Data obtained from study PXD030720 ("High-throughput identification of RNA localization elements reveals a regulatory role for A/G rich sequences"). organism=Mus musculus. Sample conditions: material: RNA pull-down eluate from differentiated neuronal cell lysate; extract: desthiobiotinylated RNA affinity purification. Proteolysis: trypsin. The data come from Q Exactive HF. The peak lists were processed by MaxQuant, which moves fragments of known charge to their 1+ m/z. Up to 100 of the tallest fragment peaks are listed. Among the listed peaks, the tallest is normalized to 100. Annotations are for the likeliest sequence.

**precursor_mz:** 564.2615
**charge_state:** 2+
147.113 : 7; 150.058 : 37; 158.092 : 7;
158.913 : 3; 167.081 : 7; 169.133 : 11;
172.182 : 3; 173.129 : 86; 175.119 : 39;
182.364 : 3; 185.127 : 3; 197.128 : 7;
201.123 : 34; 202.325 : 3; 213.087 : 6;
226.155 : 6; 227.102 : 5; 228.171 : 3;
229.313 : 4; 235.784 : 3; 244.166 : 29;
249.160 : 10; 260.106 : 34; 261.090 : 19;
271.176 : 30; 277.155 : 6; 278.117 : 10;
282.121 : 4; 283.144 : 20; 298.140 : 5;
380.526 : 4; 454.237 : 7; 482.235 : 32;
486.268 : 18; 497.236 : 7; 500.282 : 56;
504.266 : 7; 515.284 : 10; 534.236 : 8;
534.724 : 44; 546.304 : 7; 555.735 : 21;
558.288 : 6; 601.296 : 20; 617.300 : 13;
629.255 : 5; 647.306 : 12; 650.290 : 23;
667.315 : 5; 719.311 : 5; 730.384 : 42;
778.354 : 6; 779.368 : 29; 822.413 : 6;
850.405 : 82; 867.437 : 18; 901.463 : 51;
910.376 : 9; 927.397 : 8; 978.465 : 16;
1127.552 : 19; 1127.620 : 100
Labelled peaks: 150.058 -> y1 | 173.129 -> a2 | 201.123 -> b2 | 260.106 -> y2-H2O | 261.090 -> y2-NH3 | 278.117 -> y2 | 282.121 -> internal-SGH | 298.140 -> internal-PEA | 454.237 -> a5 | 482.235 -> b5 | 497.236 -> internal-PEAAQ | 629.255 -> y6-NH3 | 779.368 -> b8 | 822.413 -> a9 | 850.405 -> b9 | 910.376 -> y9-NH3 | 927.397 -> y9 | 978.465 -> b10
Candidates, best first:
1) SLSGHPEAAQM | 0.99
Modifications: none | Chemical formula: C46H74N14O17S | Bond coverage: 5 of 10 | Observed mass: 1126.508 Da | Peptide ends: one end was not made by the enzyme